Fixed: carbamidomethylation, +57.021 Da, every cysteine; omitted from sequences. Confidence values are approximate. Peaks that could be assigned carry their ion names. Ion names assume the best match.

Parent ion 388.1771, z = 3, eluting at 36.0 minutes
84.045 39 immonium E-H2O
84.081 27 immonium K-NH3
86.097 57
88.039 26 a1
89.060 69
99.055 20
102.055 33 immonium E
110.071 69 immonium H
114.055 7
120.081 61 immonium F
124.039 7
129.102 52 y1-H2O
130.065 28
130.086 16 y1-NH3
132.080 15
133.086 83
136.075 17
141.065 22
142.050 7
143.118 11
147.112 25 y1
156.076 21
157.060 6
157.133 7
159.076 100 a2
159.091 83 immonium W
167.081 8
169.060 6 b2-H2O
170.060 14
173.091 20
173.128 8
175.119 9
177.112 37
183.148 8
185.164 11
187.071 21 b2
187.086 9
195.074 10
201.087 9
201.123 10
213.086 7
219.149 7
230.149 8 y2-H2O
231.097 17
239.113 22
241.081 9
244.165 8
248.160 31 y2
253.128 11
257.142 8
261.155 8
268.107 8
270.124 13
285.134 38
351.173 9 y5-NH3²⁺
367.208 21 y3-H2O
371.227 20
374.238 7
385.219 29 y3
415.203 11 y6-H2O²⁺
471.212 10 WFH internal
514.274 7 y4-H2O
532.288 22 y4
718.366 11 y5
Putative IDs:
- DAEEWFHTK (secure)
Modifications: none
Matched intensity: 50%
Backbone bonds with an ion: 6 of 8
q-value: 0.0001
Taxon: Homo sapiens
Measured neutral mass: 1161.509 Da
Residues the ladder does not order: D1-A2

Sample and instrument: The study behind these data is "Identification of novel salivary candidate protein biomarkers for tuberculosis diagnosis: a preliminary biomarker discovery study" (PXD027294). The material is from Homo sapiens. Salivary proteins methanol/chloroform precipitated, FASP trypsin digestion, C18 desalting; nanoLC C18 (60 min 6-40% acetonitrile gradient) on Q Exactive Orbitrap, top-10 data-dependent acquisition, positive mode. Recorded for this sample: material: saliva. Peptides were produced with trypsin as the protease. For these measurements the instrument was Q Exactive and fragmentation was done by HCD.